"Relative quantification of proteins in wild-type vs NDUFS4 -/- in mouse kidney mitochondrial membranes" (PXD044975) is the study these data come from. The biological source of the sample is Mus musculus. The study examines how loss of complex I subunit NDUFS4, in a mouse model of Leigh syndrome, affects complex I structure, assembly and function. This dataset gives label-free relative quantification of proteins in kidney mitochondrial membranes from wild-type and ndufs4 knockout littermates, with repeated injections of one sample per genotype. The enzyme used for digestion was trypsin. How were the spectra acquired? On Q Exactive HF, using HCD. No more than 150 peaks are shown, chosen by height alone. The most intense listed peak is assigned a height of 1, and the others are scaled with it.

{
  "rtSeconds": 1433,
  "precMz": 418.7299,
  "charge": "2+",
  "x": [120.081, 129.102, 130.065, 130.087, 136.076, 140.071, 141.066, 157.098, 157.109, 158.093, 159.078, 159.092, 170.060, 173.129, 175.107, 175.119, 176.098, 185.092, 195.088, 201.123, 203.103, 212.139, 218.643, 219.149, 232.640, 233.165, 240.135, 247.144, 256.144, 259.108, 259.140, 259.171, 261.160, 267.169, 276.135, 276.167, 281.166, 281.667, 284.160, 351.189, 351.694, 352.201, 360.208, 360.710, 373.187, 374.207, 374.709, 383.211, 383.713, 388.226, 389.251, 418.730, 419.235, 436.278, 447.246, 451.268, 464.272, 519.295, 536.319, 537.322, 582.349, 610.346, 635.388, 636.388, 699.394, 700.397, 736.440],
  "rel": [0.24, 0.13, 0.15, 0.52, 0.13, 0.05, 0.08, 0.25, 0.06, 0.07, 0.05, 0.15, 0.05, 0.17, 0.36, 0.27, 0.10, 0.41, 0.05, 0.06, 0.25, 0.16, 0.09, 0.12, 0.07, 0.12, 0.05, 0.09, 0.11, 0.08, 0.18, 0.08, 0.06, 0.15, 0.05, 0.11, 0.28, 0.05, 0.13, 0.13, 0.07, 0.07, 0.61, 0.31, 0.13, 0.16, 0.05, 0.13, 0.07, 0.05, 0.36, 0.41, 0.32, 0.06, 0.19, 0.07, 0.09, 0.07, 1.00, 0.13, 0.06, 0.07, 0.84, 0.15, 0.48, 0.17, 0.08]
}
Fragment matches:
276.135	y2
373.187	y3
699.394	y6
195.088	b2
351.189	b3
464.272	b4
232.640	b4^2
281.166	b5^2
374.207	b6^2
447.246	b4-NH3
436.278	a4
418.730	p^2
159.092	imm. W
281.667	b5^2+i
374.709	b6^2+i
419.235	p^2+i
700.397	y6+i
Candidate peptides:
1) HGRLPWA (almost certain, 98%)
Modifications: none
Molecular formula: C39H57N13O8
Calculated monoisotopic mass: 835.4453 Da
Precursor error: -0.1 ppm
Matched intensity: 24%
Backbone bonds with an ion: 6 of 6
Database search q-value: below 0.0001
Neutral mass: 835.445 Da
Specificity: one end was not made by the enzyme